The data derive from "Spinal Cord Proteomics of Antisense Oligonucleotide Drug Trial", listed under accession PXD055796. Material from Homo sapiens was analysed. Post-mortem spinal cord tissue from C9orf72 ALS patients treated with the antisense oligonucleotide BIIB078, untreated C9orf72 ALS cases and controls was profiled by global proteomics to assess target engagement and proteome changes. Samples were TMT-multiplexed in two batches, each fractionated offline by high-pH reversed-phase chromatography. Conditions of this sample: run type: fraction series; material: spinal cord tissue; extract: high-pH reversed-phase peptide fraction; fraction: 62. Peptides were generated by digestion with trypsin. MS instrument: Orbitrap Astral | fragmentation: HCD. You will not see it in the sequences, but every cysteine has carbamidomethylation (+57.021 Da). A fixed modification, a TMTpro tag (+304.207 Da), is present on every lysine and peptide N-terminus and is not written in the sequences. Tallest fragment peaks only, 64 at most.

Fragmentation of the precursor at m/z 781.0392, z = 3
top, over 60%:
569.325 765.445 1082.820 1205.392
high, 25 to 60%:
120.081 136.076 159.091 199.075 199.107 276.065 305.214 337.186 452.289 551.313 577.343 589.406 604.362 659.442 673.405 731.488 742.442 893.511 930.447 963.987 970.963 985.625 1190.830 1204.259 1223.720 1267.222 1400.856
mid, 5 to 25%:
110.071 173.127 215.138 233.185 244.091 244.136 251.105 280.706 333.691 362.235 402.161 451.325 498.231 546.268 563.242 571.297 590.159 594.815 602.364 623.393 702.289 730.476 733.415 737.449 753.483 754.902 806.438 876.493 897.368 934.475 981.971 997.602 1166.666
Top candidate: TYPVQEYFLEDCIQMT
Assignment confidence: medium, 70%
Close rivals: something unlisted (very low, 30%)
Measured neutral mass: 2340.096 Da
Explained peaks: y(2) = 251.105; b(2) = 569.325; b(4) = 765.445; b(5) = 893.511; b(2)-H2O = 551.313; b(5)-NH3 = 876.493; a(4) = 737.449; imm F = 120.081; imm Y = 136.076; whole tag = 305.214